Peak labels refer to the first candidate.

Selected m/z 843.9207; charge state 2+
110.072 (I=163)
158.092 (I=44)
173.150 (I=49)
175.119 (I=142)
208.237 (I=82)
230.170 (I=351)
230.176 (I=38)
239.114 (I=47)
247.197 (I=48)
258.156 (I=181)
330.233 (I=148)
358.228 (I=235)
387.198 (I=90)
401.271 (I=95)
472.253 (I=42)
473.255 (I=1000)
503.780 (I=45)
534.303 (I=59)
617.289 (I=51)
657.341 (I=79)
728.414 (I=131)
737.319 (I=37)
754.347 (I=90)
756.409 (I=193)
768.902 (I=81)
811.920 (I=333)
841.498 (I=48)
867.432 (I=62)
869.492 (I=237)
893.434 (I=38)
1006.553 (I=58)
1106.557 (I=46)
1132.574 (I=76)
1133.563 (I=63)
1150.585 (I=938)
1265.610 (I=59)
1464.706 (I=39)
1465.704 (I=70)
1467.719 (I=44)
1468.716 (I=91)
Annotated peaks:
| m/z | ion |
|---|---|
| 175.119 | y(1) +R |
| 358.228 | b(1) +[TMT6plex]-Q |
| 473.255 | b(2) +D |
| 657.341 | b(4) +PS |
| 756.409 | b(5) +V |
| 869.492 | b(6) +L |
| 1006.553 | b(7) +H |
| 503.780 | b(7) 2+ |
| 158.092 | y(1)-NH3 |
| 258.156 | y(2)-CH4SO |
| 387.198 | y(3)-CH4SO |
| 617.289 | y(5)-CH4SO |
| 754.347 | y(6)-CH4SO |
| 867.432 | y(7)-CH4SO |
| 1150.585 | y(10)-CH4SO |
| 1265.610 | y(11)-CH4SO |
| 330.233 | a(1) |
| 728.414 | a(5) |
| 841.498 | a(6) |
| 811.920 | prec-CH4SO 2+ |
| 239.114 | internal-HT |
| 534.303 | internal-PSVLH |
| 110.072 | Imm-H |
| 230.170 | tag ion |
Candidate peptides:
  [TMT6plex]-QDPSVLHTEEM[Oxidation]R 99%
Mods: a TMT 6/10/11-plex tag on the N-terminus and oxidation on M11; Chemical formula: C67[13C]4H116N19[15N]O25S; Mass error: +1.3 ppm; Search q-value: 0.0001; Precursor neutral mass: 1685.827 Da

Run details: Organism(s): Homo sapiens. Recorded for this sample: run type: fraction series; material: cells; fraction: 3. The digesting enzyme was trypsin. Instrument: Q Exactive HF (fragmentation by HCD).